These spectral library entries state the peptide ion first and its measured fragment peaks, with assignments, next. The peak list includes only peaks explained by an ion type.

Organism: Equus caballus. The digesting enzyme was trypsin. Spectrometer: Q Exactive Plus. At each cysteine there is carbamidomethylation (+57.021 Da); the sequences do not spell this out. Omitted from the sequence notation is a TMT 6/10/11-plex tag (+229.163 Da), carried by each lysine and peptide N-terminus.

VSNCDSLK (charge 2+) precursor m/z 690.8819
	133.043: 7% imm(C(cam))
	230.170: 100% intact tag
	301.243: 14% a1
	329.238: 14% b1
	376.275: 18% y1
	416.274: 6% b2
	489.358: 5% y2
	576.391: 19% y3
	672.339: 4% b4-H2O
	682.371: 7% precursor-NH3++
	805.372: 11% b5
	1005.483: 5% b7
	1052.520: 11% y7
Confidence: 0.98